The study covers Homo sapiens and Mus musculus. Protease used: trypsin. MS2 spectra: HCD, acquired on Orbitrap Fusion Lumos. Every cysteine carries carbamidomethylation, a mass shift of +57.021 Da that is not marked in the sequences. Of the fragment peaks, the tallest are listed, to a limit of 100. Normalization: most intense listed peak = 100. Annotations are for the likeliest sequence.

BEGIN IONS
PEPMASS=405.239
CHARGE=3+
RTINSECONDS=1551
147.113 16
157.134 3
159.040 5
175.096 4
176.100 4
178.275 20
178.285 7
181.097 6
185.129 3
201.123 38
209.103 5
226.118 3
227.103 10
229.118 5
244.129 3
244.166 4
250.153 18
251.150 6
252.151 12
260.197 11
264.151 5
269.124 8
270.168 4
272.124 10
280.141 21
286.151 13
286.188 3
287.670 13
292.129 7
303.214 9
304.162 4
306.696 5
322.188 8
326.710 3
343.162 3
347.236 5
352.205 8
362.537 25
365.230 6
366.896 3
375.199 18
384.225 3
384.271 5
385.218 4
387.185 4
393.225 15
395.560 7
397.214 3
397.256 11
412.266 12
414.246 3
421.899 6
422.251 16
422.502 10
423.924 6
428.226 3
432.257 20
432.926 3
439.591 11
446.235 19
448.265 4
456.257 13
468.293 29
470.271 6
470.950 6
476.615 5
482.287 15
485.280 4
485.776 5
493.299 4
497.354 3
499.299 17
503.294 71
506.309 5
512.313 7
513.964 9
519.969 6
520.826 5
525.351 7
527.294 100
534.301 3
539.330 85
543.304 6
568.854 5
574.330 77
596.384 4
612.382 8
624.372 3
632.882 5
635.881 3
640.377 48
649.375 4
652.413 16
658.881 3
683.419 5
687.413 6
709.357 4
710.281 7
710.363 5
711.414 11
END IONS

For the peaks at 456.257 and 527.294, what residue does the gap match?
It works out to 71.037, which fits alanine (A) (residue mass 71.037).

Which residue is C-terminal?
The residue is lysine (K).

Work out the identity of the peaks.
147.113 -> y1+; 303.214 -> y2+; 432.257 -> y3+; 503.294 -> y4+; 252.151 -> y4++; 574.330 -> y5+; 287.670 -> y5++; 687.413 -> y6+; 493.299 -> y9++; 366.896 -> y10+++; 229.118 -> b2+; 385.218 -> b3+; 456.257 -> b4+; 527.294 -> b5+; 264.151 -> b5++; 640.377 -> b6+; 711.414 -> b7+; 534.301 -> b10++; 286.188 -> y2-NH3+; 414.246 -> y3-H2O+; 485.280 -> y4-H2O+; 201.123 -> a2+; 499.299 -> a5+; 612.382 -> a6+; 683.419 -> a7+; 157.134 -> int. AL-CO; 185.129 -> int. AL; 272.124 -> int. AAE; 286.151 -> int. ER; 412.266 -> int. IRAA; 428.226 -> int. AAER

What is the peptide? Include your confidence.
DIRAALAAERK
Confidence in the match: almost certain, 99%